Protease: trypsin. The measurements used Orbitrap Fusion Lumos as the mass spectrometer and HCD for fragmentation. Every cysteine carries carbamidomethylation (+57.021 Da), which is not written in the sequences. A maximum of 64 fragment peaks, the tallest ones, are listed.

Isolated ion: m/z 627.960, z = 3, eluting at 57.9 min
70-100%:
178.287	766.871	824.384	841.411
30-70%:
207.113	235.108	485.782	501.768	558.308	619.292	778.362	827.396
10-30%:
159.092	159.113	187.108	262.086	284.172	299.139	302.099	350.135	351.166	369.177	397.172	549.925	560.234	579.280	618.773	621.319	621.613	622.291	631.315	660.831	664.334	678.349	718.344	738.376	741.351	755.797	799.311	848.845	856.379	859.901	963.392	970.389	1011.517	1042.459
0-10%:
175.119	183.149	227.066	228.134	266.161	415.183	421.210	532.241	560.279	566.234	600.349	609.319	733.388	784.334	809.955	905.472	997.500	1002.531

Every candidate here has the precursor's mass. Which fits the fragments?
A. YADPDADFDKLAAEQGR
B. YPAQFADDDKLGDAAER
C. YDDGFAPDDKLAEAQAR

Selected: A, YADPDADFDKLAAEQGR.

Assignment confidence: secure
Fragment matches: y14 2+ = 766.87, y15 2+ = 824.38, a2 = 207.11, b2 = 235.11, y16 2+ = 859.90, b3 = 350.14, y6 = 631.32, y15 3+ = 549.93, y12 2+ = 660.83, y13 2+ = 718.34, internal DAD = 302.10, y5 = 560.28, y1 = 175.12